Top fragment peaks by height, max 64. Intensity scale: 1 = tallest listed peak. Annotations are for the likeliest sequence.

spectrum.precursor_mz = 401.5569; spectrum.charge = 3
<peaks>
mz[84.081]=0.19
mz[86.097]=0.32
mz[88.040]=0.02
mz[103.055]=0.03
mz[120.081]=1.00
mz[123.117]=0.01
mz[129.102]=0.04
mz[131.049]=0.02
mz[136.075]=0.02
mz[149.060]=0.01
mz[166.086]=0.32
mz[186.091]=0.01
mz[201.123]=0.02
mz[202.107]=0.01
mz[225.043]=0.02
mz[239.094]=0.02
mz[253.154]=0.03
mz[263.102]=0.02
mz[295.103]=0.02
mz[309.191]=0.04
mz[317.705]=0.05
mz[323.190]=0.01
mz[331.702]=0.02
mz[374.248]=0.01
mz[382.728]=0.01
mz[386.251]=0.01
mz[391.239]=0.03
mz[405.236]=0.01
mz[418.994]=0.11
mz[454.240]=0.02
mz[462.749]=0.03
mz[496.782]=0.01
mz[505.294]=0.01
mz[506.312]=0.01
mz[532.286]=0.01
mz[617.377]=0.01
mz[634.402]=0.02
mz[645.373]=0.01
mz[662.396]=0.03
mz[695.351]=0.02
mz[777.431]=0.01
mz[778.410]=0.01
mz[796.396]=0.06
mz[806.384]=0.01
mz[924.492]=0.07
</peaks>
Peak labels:
166.086 → y1 +F
386.251 → b3 +KTR
662.396 → b5 +YI
331.702 → b5 2+
405.236 → b6 2+ +F
924.492 → b7 +D
462.749 → b7 2+
532.286 → b4-NH3
645.373 → b5-NH3
323.190 → b5-NH3 2+
454.240 → b7-NH3 2+
634.402 → a5
263.102 → int. FD
84.081 → imm K-NH3
86.097 → imm L/I
88.040 → imm D
120.081 → imm F
136.075 → imm Y
Best candidate: KTRYIFDLF [99%]
PTMs: none; Formula: C59H87N13O14; Precursor error: -0.6 ppm; Share of listed intensity explained: 76%; Protein match: Protein BUD31 homolog (BUD31, P41223); Neutral mass: 1201.649 Da

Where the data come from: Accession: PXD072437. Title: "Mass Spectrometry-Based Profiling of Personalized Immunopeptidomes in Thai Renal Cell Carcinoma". This one is from Homo sapiens. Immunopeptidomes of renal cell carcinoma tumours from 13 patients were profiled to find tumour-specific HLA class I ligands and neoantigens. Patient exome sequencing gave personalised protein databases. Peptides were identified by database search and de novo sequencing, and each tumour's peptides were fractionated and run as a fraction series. Was there a digestion step? No, the peptides were measured without protease treatment. Acquisition was done on Q Exactive HF.